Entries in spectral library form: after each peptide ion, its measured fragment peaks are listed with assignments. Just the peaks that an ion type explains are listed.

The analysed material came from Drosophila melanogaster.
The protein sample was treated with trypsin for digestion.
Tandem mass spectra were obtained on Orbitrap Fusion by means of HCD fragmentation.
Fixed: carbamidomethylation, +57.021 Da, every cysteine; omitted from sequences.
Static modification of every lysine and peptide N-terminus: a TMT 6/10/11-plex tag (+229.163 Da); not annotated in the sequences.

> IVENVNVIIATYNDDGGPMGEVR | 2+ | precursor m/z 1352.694
Mz=175.119 abundance=16 id=y1
Mz=230.170 abundance=44 id=cleaved tag
Mz=274.187 abundance=19 id=y2
Mz=315.259 abundance=24 id=a1
Mz=343.254 abundance=42 id=b1
Mz=414.328 abundance=6 id=a2
Mz=442.323 abundance=24 id=b2
Mz=460.252 abundance=4 id=y4
Mz=543.370 abundance=6 id=a3
Mz=571.365 abundance=29 id=b3
Mz=657.413 abundance=8 id=a4
Mz=685.408 abundance=38 id=b4
Mz=745.366 abundance=5 id=y7
Mz=756.483 abundance=12 id=a5
Mz=784.477 abundance=20 id=b5
Mz=785.359 abundance=5 id=y8-17
Mz=802.387 abundance=100 id=y8
Mz=870.526 abundance=4 id=a6
Mz=898.519 abundance=45 id=b6
Mz=917.414 abundance=35 id=y9
Mz=969.593 abundance=7 id=a7
Mz=997.588 abundance=32 id=b7
Mz=1032.442 abundance=4 id=y10
Mz=1110.672 abundance=20 id=b8
Mz=1223.755 abundance=9 id=b9
Mz=1294.791 abundance=4 id=b10
Mz=1309.545 abundance=6 id=y12
Mz=1344.180 abundance=5 id=prec-17^2+
Mz=1410.590 abundance=6 id=y13
Mz=1481.631 abundance=18 id=y14
Mz=1594.716 abundance=14 id=y15
Mz=1707.800 abundance=15 id=y16
Mz=1806.869 abundance=5 id=y17
Mz=1920.908 abundance=14 id=y18
Mz=2134.016 abundance=4 id=y20
Mz=2263.055 abundance=4 id=y21
Mz=2362.134 abundance=4 id=y22
Estimated probability: 99%

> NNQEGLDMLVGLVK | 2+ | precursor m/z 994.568
Mz=230.169 abundance=100 id=cleaved tag
Mz=344.213 abundance=16 id=b1
Mz=376.275 abundance=59 id=y1
Mz=458.256 abundance=12 id=b2
Mz=475.344 abundance=21 id=y2
Mz=586.314 abundance=17 id=b3
Mz=645.450 abundance=23 id=y4
Mz=715.357 abundance=12 id=b4
Mz=772.379 abundance=14 id=b5
Mz=983.457 abundance=11 id=b7-17
Mz=1000.490 abundance=23 id=b7
Mz=1001.492 abundance=25 id=b7 isotope
Mz=1131.532 abundance=12 id=b8
Mz=1132.534 abundance=13 id=b8 isotope
Mz=1244.611 abundance=10 id=b9
Mz=1245.611 abundance=12 id=b9 isotope
Estimated probability: 99%

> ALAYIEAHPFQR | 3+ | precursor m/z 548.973
Mz=110.071 abundance=100 id=immonium H
Mz=120.081 abundance=7 id=immonium F
Mz=136.075 abundance=39 id=immonium Y
Mz=175.119 abundance=16 id=y1
Mz=209.103 abundance=6 id=int. AH
Mz=217.133 abundance=10 id=int. PF-28
Mz=230.170 abundance=43 id=cleaved tag
Mz=245.128 abundance=7 id=int. PF
Mz=286.151 abundance=7 id=y2-17
Mz=301.207 abundance=9 id=b1
Mz=303.177 abundance=5 id=y2
Mz=373.187 abundance=5 id=int. PFQ
Mz=414.291 abundance=24 id=b2
Mz=450.246 abundance=8 id=y3
Mz=457.333 abundance=5 id=a3
Mz=485.328 abundance=57 id=b3
Mz=530.272 abundance=12 id=y4-17
Mz=547.298 abundance=68 id=y4
Mz=620.396 abundance=8 id=a4
Mz=648.391 abundance=65 id=b4
Mz=684.357 abundance=6 id=y5
Mz=761.475 abundance=18 id=b5
Mz=884.436 abundance=5 id=y7
Mz=890.519 abundance=15 id=b6
Mz=961.554 abundance=9 id=b7
Estimated probability: 99%

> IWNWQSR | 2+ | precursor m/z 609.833
Mz=112.087 abundance=11 id=immonium R-17
Mz=158.092 abundance=14 id=y1-17
Mz=159.091 abundance=81 id=immonium W
Mz=175.119 abundance=45 id=y1
Mz=230.170 abundance=100 id=cleaved tag
Mz=245.124 abundance=9 id=y2-17
Mz=262.150 abundance=9 id=y2
Mz=273.134 abundance=7 id=int. WN-28
Mz=301.129 abundance=24 id=int. WN
Mz=315.145 abundance=9 id=int. WQ
Mz=315.259 abundance=35 id=a1
Mz=343.253 abundance=41 id=b1
Mz=373.182 abundance=8 id=y3-17
Mz=487.209 abundance=6 id=int. WNW
Mz=529.334 abundance=22 id=b2
Mz=576.288 abundance=11 id=y4
Mz=600.826 abundance=7 id=prec-18^2+
Mz=615.382 abundance=11 id=a3
Mz=643.376 abundance=65 id=b3
Mz=673.305 abundance=6 id=y5-17
Mz=690.331 abundance=14 id=y5
Mz=801.461 abundance=18 id=a4
Mz=829.455 abundance=23 id=b4
Mz=876.409 abundance=53 id=y6
Mz=957.514 abundance=6 id=b5
Estimated probability: 99%